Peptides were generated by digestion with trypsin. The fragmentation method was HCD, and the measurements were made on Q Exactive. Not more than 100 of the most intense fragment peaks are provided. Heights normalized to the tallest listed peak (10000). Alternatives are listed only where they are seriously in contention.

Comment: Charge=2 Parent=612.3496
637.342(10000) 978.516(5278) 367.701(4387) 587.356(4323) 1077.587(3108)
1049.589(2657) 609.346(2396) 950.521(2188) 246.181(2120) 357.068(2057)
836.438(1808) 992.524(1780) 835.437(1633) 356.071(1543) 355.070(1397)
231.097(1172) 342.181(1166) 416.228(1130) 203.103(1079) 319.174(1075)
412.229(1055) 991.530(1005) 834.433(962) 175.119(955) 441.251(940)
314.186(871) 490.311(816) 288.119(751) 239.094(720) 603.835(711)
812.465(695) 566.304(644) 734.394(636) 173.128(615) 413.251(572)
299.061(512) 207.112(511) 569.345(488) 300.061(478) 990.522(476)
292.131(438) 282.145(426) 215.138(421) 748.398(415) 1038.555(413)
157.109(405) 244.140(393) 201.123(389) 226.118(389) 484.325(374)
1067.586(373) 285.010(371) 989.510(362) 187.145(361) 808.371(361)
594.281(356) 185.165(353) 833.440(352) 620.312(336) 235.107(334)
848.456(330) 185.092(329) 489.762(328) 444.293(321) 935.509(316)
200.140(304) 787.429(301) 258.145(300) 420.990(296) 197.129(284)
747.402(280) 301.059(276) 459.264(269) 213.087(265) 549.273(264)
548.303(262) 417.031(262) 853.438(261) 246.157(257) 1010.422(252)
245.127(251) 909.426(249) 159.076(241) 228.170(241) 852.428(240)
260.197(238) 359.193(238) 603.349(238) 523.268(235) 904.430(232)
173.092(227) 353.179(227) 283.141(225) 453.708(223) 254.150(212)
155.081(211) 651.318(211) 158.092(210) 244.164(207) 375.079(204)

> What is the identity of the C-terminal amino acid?
Lysine, written K.

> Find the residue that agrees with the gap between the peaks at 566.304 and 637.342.
With a residue mass of 71.037, alanine (A) matches the gap of 71.038.

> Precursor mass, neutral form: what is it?
That works out to 1222.685 Da: (m/z − 1.00728) × 2.

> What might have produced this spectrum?
RSPAPGAPPFVK 99%

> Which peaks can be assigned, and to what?
155.081 int. PG, 185.092 int. SP, 226.118 int. APG, 228.170 y2-H2O, 244.140 b2, 245.127 int. PF, 246.181 y2, 319.174 b7++, 342.181 int. PPF, 353.179 int. SPAP, 367.701 b8++, 412.229 b4, 416.228 b9++, 441.251 int. PPFV, 489.762 b10++, 549.273 b6-NH3, 566.304 b6, 587.356 y5, 603.349 precursor-H2O++, 603.835 precursor-NH3++, 609.346 a7, 620.312 b7-NH3, 637.342 b7, 734.394 b8, 812.465 y8, 950.521 a10, 978.516 b10, 1049.589 a11, 1067.586 y11, 1077.587 b11

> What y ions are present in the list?
y2, y5, y8 and y11.